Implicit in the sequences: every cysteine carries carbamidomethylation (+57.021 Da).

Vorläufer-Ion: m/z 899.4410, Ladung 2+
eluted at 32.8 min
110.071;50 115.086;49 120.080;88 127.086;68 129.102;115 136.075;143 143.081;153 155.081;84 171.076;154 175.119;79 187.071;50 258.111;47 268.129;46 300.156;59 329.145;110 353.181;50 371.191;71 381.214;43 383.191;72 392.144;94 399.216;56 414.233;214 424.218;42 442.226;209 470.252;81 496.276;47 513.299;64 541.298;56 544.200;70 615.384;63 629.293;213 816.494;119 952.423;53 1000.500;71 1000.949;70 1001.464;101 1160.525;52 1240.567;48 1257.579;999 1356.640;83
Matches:
1) AAEGLVPCGSLCIAHSR: 0.99
PTMs: only the fixed ones; Elemental formula: C74H124N24O24S2; Share of listed intensity explained: 65%; Backbone bonds with an ion: 9 of 16; Protein: Triple functional domain protein (TRIO, O75962); Location: 1706-1722; Species: Homo sapiens; Order not shown by the fragments: E3-G4, G9-I13, H15-S16
Fragment ions:
* 110.071 = imm H
* 115.086 = a2
* 143.081 = b2
* 175.119 = y1
* 187.071 = int. EG
* 300.156 = int. EGL
* 329.145 = b4
* 371.191 = int. AEGL
* 399.216 = y3
* 414.233 = a5
* 424.218 = b5-H2O
* 442.226 = b5
* 470.252 = y4
* 513.299 = a6
* 541.298 = b6
* 629.293 = y11 2+
* 1000.500 = y9
* 1160.525 = y10
* 1240.567 = y11-NH3
* 1257.579 = y11
* 1356.640 = y12

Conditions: Sample source (organism): Homo sapiens. MS2 fragmentation method: HCD.